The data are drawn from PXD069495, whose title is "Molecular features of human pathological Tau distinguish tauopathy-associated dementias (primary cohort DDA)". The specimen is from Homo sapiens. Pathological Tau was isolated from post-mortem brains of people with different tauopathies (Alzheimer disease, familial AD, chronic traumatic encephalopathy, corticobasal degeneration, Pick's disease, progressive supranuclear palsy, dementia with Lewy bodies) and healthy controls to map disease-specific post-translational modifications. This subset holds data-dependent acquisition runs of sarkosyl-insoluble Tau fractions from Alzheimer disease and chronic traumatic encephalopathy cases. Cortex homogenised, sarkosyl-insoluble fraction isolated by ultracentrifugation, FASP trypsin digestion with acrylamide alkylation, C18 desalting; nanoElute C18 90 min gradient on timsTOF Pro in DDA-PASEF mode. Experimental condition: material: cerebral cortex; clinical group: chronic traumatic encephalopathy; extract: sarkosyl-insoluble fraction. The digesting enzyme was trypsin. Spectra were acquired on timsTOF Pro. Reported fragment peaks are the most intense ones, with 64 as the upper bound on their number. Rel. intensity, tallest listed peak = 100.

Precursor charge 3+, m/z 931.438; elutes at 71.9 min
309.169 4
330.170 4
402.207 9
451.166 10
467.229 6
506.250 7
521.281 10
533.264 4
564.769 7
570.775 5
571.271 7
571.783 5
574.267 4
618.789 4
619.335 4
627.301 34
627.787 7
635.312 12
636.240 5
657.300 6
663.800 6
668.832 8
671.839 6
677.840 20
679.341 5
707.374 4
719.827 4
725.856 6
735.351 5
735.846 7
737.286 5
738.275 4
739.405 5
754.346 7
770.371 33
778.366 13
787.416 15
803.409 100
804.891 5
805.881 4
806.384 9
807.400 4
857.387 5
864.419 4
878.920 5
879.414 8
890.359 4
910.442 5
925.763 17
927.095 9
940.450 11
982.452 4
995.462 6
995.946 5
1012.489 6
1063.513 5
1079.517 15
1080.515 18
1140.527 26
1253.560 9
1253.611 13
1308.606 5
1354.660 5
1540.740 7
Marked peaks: none
Ranked matches: unidentified